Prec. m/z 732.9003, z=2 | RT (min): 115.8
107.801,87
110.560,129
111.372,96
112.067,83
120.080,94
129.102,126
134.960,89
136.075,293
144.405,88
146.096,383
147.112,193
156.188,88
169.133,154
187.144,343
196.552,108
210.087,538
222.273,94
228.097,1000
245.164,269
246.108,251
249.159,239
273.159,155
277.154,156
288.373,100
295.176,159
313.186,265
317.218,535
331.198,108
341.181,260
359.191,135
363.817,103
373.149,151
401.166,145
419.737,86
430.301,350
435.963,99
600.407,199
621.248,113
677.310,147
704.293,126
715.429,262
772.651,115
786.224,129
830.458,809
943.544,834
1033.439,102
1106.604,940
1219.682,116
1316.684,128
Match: GSTIYIDDGLIGLK
Probability: 99%
Competing matches: none found
PTMs: none
Elemental formula: C66H109N15O22
Error: -0.8 ppm
Matched intensity: 60%
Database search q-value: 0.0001
Fragment ions:
| m/z | ion |
|---|---|
| 129.10 | y1-H2O+ |
| 136.08 | imm. Y |
| 147.11 | y1+ |
| 228.10 | b3-H2O+ |
| 246.11 | b3+ |
| 249.16 | internal-IY-CO |
| 277.15 | internal-IY |
| 317.22 | y3+ |
| 331.20 | a4+ |
| 341.18 | b4-H2O+ |
| 359.19 | b4+ |
| 401.17 | internal-IDDG |
| 430.30 | y4+ |
| 600.41 | y6+ |
| 715.43 | y7+ |
| 830.46 | y8+ |
| 943.54 | y9+ |
| 1106.60 | y10+ |
| 1219.68 | y11+ |

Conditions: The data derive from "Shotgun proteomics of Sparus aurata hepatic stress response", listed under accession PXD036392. The sample is from Sparus aurata. Sample details: material: liver; trial: overcrowding; time: 54 days. Peptides were generated by digestion with trypsin. Instrument of acquisition: Q Exactive.